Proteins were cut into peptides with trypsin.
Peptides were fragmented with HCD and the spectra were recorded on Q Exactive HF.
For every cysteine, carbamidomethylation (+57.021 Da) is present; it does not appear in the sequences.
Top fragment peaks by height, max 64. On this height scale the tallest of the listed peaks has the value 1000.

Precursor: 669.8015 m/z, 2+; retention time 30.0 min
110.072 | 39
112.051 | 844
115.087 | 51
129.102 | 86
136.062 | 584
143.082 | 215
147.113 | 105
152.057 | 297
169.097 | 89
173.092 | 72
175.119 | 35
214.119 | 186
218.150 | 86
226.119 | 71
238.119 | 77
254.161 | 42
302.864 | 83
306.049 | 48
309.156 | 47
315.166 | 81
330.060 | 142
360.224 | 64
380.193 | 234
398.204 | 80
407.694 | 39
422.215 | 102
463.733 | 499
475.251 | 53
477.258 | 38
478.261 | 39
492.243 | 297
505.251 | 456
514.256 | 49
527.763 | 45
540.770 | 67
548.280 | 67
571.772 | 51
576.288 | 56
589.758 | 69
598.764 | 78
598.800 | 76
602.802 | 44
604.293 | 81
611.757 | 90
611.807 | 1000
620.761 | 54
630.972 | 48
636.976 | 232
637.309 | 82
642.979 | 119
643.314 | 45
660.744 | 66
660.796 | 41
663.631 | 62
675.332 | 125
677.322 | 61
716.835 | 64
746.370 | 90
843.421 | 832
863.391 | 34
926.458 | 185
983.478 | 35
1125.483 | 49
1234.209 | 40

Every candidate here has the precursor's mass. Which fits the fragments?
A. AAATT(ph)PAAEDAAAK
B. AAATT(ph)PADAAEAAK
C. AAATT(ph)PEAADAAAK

Answer: A, AAATT(ph)PAAEDAAAK. The matched b and y ions number 14 for A, 11 for B and 12 for C.

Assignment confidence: 99%
Interpreted peaks: 115.087 a2; 129.102 y1-H2O; 143.082 b2; 147.113 y1; 214.119 b3; 218.150 y2; 315.166 b4; 360.224 y4; 398.204 b5-H3PO4; 422.215 y9 2+; 463.733 y10-H3PO4 2+; 475.251 y5; 514.256 y11-H3PO4 2+; 589.758 y12-H2O 2+; 598.764 y12 2+; 604.293 y6; 660.796 parent-H2O 2+; 675.332 y7; 746.370 y8; 843.421 y9; 926.458 y10-H3PO4; 1125.483 y11